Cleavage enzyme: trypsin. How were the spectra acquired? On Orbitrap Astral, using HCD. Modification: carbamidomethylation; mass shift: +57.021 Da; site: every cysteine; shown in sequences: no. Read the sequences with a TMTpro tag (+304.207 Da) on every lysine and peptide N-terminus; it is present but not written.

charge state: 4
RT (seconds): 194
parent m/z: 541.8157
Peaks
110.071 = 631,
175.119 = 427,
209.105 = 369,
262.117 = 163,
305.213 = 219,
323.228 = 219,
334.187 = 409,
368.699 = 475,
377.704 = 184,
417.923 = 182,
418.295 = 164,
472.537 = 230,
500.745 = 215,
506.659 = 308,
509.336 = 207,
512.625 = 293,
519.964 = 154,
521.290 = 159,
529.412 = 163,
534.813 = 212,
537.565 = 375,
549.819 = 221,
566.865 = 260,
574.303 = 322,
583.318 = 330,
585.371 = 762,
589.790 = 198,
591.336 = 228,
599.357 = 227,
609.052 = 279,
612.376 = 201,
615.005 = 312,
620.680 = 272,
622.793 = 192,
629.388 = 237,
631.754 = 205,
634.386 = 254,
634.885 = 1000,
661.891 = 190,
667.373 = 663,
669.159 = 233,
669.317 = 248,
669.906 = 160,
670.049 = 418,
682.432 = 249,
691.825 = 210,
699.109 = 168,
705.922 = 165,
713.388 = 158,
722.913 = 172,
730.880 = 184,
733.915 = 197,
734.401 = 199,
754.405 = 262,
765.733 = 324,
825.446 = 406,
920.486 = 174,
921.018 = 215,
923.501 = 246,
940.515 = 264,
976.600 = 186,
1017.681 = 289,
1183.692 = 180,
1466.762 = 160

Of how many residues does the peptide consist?
A total of 14 residues.

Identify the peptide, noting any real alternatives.
TFNSAAHNKPSLIR
Assignment confidence: confident

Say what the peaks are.
110.071 immonium H, 175.119 y1, 305.213 whole tag, 509.336 y6^2, 537.565 p-NH3^4, 574.303 b8^2, 585.371 y5, 634.885 y8^2, 661.891 y9-NH3^2, 667.373 b3, 705.922 y10^2, 754.405 b4, 825.446 b5, 1017.681 y6

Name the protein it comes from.
Cullin-associated NEDD8-dissociated protein 1 (CAND1, Q86VP6), residues 1029 to 1042.